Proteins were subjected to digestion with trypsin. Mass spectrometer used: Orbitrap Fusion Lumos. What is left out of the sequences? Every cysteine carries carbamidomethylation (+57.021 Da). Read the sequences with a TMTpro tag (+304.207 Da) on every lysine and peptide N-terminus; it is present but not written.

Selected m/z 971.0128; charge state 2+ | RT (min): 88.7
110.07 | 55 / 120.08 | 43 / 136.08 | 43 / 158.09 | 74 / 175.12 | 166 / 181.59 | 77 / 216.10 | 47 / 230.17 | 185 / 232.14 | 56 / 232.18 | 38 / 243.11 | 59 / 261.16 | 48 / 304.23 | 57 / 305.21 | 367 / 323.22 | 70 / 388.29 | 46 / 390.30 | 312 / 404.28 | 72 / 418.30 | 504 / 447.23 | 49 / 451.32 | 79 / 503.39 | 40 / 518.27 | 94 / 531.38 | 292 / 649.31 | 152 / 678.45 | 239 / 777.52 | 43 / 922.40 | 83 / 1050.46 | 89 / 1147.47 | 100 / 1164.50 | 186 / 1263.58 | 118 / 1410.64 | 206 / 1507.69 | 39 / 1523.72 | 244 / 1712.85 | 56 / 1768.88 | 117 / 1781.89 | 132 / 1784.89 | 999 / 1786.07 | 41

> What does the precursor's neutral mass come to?
Taking the proton mass 1.00728 off the m/z and then multiplying by 2 gives 1940.011 Da.

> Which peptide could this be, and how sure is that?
{"ILFVNQGSEMASQGR": "firm"}

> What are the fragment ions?
| m/z | ion |
|---|---|
| 175.12 | y1 |
| 232.14 | y2 |
| 447.23 | y4 |
| 518.27 | y5 |
| 649.31 | y6 |
| 922.40 | y9 |
| 1050.46 | y10 |
| 1164.50 | y11 |
| 1263.58 | y12 |
| 1410.64 | y13 |
| 1523.72 | y14 |
| 418.30 | b1 |
| 531.38 | b2 |
| 678.45 | b3 |
| 777.52 | b4 |
| 158.09 | y1-NH3 |
| 1147.47 | y11-NH3 |
| 390.30 | a1 |
| 503.39 | a2 |
| 216.10 | internal SQ |
| 243.11 | internal NQ |
| 261.16 | internal LF |
| 120.08 | immonium F |
| 305.21 | cleaved tag |

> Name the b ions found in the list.
b1, b2, b3 and b4.